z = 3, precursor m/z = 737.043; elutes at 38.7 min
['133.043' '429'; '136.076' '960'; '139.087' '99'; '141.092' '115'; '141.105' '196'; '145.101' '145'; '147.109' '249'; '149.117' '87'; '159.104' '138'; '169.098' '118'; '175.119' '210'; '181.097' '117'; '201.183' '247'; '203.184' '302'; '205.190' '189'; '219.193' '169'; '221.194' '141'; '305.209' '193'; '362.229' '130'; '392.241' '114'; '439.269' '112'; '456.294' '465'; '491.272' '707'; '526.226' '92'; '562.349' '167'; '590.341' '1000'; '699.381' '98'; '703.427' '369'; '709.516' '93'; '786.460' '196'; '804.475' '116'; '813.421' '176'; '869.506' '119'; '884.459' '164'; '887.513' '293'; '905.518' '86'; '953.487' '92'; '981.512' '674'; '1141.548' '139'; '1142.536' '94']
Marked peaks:
- 133.043: C(cam) immonium
- 136.076: Y immonium
- 169.098: int(PA)
- 175.119: y1
- 362.229: b1
- 439.269: y4-NH3
- 456.294: y4
- 491.272: b2
- 526.226: int(PANNE)
- 562.349: a3
- 590.341: b3
- 699.381: y6
- 703.427: b4
- 786.460: b5-H2O
- 804.475: b5
- 813.421: y7
- 884.459: y8
- 887.513: b6-H2O
- 905.518: b6
- 981.512: y9
- 1141.548: y10
Plausible peptides:
* [iTRAQ8plex]-GEVITTYC[Carbamidomethyl]PANNEPIAR 99%
Explained intensity: 70%
Precursor neutral mass: 2208.107 Da
Order not shown by the fragments: N12-E13, P14-A16

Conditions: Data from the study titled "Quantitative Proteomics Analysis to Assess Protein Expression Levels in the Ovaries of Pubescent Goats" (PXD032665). The sample was taken from Capra hircus. Sample details: strain: Anhui white goat; material: ovary; itraq mix: prepubertal and pubertal ovaries. The enzyme used for digestion was trypsin. Recorded on Q Exactive HF.